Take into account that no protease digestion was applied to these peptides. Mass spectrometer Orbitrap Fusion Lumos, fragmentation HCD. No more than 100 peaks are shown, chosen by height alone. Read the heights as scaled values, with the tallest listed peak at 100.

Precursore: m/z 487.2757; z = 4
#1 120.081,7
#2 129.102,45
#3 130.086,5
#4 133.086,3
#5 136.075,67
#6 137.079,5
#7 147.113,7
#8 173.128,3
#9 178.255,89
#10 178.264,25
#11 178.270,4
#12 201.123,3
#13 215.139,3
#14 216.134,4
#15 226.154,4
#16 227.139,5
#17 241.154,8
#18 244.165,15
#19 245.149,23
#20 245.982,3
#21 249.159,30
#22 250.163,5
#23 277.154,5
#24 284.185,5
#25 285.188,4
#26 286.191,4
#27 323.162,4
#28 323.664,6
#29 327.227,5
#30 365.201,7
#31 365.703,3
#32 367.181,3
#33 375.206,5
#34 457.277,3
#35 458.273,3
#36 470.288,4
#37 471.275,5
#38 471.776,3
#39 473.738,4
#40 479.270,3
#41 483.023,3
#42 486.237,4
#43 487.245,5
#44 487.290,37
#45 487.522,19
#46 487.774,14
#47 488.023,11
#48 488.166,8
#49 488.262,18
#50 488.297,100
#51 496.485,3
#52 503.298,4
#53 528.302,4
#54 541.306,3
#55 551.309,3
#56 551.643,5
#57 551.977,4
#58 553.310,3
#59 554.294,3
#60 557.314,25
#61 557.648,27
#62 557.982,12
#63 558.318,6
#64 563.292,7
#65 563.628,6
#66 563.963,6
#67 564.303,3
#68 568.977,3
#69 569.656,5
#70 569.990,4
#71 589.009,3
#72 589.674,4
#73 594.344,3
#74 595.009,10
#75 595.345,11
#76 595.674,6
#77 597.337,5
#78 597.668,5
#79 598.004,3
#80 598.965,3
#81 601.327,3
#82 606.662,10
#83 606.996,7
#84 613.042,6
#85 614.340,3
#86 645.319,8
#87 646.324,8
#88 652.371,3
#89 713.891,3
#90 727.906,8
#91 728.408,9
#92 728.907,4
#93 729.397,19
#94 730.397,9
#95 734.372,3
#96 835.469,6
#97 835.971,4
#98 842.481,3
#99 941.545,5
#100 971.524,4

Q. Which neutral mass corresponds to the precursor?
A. It is 1945.074 Da, since (m/z − 1.00728) × 4 gives that value.

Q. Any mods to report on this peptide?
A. No, nothing to report.

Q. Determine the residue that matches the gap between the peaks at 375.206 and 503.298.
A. With a residue mass of 128.095, lysine (K) matches the gap of 128.092.

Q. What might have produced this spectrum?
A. YLSKNQLKELPEKMPK
P(correct): 99%
Not ruled out: none

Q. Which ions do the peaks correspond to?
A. 147.113: y1, 244.165: y2, 375.206: y3, 503.298: y4, 729.397: y6, 365.201: y6++, 842.481: y7, 971.524: y8, 727.906: y12++, 528.302: y13+++, 835.469: y14++, 557.314: y14+++, 595.009: y15+++, 277.154: b2, 129.102: y1-H2O, 130.086: y1-NH3, 226.154: y2-H2O, 227.139: y2-NH3, 541.306: y9-H2O++, 249.159: a2, 483.023: precursor-NH3++++, 486.237: internal PEKM, 136.075: immonium Y, 137.079: immonium Y isotope, 250.163: a2 isotope, 365.703: y6++ isotope, 557.648: y14+++ isotope, 557.982: y14+++ 2nd isotope, 558.318: y14+++ 3rd isotope, 595.345: y15+++ isotope, 595.674: y15+++ 2nd isotope, 728.408: y12++ isotope, 728.907: y12++ 2nd isotope, 730.397: y6 isotope, 835.971: y14++ isotope

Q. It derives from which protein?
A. Decorin (DCN, P07585), residues 135 to 150.

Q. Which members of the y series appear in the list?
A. y1, y2, y3, y4, y6, y7, y8, y12, y13, y14 and y15.